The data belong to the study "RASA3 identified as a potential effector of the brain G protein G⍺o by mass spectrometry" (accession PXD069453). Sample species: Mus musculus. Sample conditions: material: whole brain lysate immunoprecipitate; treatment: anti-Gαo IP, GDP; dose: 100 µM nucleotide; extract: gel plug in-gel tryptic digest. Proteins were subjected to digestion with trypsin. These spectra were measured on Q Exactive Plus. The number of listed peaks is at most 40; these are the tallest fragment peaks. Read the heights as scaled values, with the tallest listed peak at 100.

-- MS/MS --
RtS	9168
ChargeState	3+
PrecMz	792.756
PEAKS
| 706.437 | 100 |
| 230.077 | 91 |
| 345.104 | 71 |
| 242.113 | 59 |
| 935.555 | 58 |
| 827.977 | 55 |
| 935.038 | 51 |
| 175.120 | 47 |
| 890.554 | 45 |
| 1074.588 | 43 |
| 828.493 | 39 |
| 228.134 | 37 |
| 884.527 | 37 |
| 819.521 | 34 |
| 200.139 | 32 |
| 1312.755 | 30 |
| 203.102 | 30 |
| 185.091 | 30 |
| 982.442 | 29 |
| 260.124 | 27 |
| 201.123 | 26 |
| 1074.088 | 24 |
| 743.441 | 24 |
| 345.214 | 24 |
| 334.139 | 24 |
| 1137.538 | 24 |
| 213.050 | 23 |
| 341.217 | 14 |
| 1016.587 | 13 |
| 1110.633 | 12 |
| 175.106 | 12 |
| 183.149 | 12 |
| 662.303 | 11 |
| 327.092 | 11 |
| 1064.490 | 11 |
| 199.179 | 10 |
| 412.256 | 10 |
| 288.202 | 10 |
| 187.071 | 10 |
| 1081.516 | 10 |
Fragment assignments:
y_1 +R 175.120
y_2 +L 288.202
y_6 743.441
y_11 1312.755
y_14++ +SVR 827.977
y_15++ +L 884.527
y_16++ +T 935.038
y_17++ +Y 1016.587
y_18++ +D 1074.088
b_2 +ND 230.077
b_3 +D 345.104
b_9 1064.490
b_2-NH3 213.050
b_3-H2O 327.092
y_18++ M+1 1074.588
Leading candidate: NDDYTLSVRPPVYLNEVILR (probable, 90%)
Mods: none | Molecular formula: C107H170N28O33 | Bond coverage: 9 of 19 | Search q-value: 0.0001 | Protein: Glutamate receptor ionotropic, delta-2 (Grid2, Q61625) | Protein's organism: Mus musculus | Order not shown by the fragments: N1-D2, S7-R9, P10-L14, N15-I18